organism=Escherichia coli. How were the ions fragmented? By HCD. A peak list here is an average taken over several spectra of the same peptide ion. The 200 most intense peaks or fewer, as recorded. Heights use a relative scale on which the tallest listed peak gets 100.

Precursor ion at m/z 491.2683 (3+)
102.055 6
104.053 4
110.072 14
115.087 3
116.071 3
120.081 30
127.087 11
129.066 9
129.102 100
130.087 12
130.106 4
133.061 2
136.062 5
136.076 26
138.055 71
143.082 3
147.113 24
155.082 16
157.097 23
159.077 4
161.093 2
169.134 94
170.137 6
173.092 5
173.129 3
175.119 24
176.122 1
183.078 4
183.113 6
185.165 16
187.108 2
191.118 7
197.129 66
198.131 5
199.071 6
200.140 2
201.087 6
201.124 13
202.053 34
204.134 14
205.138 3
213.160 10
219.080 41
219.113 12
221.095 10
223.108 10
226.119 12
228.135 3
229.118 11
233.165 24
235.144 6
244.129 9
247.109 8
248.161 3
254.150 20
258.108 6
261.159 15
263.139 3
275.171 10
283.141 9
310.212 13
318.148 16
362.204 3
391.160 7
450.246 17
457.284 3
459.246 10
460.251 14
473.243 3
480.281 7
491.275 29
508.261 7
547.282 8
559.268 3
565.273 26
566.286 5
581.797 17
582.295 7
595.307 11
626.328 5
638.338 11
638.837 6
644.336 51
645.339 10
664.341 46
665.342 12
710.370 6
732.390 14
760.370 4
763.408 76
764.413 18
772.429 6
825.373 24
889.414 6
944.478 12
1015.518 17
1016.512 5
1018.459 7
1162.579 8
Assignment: PVIFAGDKPGQNTK
Confidence: 99%
Elemental formula: C66H106N18O20
Intensity explained: 40%
Backbone bonds with an ion: 10 of 13
Species: Escherichia coli
Identified fragments: 129.10 y1-H2O+, 169.13 a2+, 197.13 b2+, 644.34 y6+, 120.08 immonium F, 491.28 p+++, 147.11 y1+, 1015.52 y10+, 581.80 y11++, 310.21 b3+, 130.09 y1-NH3+, 944.48 y9+, 638.34 y12++, 645.34 y6+ isotope, 283.14 int. PGQ, 547.28 y5+, 1162.58 y11+, 582.30 y11++ isotope, 508.26 y10++, 391.16 int. FAGD, 638.84 y12++ isotope, 772.43 y7+, 170.14 a2+ isotope, 173.09 y3-NH3++, 198.13 b2+ isotope, 626.33 y6-H2O+, 1016.51 y10+ isotope, 130.11 y1-H2O+ isotope, 116.07 y2-NH3++, 248.16 y2+, 362.20 y3+, 457.28 b4+